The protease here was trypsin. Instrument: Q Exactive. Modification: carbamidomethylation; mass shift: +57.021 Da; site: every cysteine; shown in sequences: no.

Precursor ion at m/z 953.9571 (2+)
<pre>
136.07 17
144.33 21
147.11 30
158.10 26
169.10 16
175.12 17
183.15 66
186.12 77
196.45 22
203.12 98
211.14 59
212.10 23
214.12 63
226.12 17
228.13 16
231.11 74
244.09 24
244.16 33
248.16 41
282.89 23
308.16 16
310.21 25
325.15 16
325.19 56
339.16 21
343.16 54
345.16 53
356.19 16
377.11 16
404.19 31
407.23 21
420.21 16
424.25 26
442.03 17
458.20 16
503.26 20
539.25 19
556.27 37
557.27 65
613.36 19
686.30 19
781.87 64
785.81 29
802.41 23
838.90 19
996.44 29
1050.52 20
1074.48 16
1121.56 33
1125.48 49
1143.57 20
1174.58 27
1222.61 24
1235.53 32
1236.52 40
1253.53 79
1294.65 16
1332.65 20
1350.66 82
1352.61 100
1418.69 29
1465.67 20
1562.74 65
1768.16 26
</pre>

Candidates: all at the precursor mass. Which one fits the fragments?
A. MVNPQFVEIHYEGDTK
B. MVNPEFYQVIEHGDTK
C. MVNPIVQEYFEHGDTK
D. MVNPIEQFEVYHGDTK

MVNPIVQEYFEHGDTK, labeled C.

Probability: 99%
Assignments:
1352.61	y11
203.12	a2
1253.53	y10
186.12	int VN-CO
231.11	b2
183.15	int PI-CO
1562.74	y13
557.27	y5
781.87	y13²⁺
214.12	int VN
211.14	int PI
325.19	int NPI
345.16	b3
1125.48	y9
248.16	y2
1236.52	y10-NH3
1235.53	y10-H2O
147.11	y1
996.44	y8
424.25	int VNPI
310.21	int PIV
212.10	int NP
1465.67	y12
838.90	y14²⁺
686.30	y6
539.25	y5-H2O
136.07	imm. Y
228.13	int VQ
420.21	y4